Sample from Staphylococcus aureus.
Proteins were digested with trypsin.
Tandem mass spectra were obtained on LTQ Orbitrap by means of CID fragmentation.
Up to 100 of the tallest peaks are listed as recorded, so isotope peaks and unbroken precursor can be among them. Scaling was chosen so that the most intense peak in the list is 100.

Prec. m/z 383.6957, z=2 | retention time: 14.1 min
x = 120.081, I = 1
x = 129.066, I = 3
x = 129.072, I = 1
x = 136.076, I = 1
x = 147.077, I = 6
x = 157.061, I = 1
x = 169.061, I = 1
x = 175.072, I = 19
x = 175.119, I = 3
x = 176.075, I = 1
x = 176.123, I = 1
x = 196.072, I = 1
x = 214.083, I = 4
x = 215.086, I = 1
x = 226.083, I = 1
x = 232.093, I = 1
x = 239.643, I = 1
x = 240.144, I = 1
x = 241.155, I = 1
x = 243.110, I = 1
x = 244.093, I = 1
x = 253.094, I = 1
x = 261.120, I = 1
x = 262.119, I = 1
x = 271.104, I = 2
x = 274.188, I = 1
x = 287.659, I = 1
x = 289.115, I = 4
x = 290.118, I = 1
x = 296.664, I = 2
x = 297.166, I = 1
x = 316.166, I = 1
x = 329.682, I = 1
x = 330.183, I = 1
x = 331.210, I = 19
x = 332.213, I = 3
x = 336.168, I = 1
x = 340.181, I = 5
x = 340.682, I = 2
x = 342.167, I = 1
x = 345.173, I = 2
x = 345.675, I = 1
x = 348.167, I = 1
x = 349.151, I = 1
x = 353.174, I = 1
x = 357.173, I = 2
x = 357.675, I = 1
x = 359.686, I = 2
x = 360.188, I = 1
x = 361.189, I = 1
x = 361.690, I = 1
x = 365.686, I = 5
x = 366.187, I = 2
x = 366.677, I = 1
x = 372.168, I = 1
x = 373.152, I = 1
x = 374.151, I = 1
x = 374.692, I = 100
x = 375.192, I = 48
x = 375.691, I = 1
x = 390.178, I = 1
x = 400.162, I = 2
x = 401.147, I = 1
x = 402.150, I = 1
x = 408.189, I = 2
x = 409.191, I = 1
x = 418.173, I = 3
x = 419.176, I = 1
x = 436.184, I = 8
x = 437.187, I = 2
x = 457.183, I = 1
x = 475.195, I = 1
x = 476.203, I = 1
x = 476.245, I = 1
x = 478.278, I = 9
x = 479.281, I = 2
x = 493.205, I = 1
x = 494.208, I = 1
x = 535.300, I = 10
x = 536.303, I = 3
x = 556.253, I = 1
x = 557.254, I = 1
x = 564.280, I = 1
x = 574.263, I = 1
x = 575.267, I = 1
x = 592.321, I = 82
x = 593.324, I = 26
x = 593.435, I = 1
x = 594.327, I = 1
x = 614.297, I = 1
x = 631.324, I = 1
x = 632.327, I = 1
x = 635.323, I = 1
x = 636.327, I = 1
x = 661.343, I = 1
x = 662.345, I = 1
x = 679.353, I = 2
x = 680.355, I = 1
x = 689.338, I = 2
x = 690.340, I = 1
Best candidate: SSGGFGVR (0.99)
PTMs: none | Calculated mass: 765.3770 Da | Precursor error: -0.1 ppm | Bonds covered: 7 of 7 | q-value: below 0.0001 | Taxon: Staphylococcus aureus | Observed mass: 765.377 Da
Ion assignments:
175.119	y1
274.188	y2
331.210	y3
478.278	y4
239.643	y4(2+)
535.300	y5
592.321	y6
296.664	y6(2+)
679.353	y7
340.181	y7(2+)
175.072	b2
232.093	b3
289.115	b4
436.184	b5
493.205	b6
661.343	y7-H2O
157.061	b2-H2O
214.083	b3-H2O
271.104	b4-H2O
418.173	b5-H2O
475.195	b6-H2O
574.263	b7-H2O
147.077	a2
261.120	a4
408.189	a5
374.692	prec-H2O(2+)
262.119	GGF internal
349.151	SGGF internal
361.189	GFGV internal
120.081	immonium F
176.075	b2 iso1
176.123	y1 iso1
215.086	b3-H2O iso1
240.144	y4(2+) iso1
290.118	b4 iso1
297.166	y6(2+) iso1
332.213	y3 iso1
340.682	y7(2+) iso1
375.192	prec-H2O(2+) iso1
375.691	prec-H2O(2+) iso2
409.191	a5 iso1
419.176	b5-H2O iso1
437.187	b5 iso1
476.203	b6-H2O iso1
479.281	y4 iso1
494.208	b6 iso1
536.303	y5 iso1
575.267	b7-H2O iso1
593.324	y6 iso1
594.327	y6 iso2
662.345	y7-H2O iso1
680.355	y7 iso1